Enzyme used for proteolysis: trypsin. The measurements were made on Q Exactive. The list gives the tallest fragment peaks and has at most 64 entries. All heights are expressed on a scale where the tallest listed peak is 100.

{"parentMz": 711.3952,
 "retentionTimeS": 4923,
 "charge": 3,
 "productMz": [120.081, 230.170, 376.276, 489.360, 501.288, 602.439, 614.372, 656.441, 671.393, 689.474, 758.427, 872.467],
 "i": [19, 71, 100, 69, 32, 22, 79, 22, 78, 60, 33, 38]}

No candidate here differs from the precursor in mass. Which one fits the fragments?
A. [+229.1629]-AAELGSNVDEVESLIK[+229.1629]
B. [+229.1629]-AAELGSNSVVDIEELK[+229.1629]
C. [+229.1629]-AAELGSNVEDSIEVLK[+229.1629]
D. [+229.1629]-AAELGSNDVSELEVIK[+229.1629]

The answer is A. A count of matched b and y ions gives 9 for A, 7 for B, 7 for C and 7 for D.

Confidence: 0.99
Ion assignments: 376.276 = y1+; 614.372 = b4+; 671.393 = b5+; 230.170 = whole tag; 489.360 = y2+; 689.474 = y4+; 872.467 = b7+; 758.427 = b6+; 501.288 = b3+; 602.439 = y3+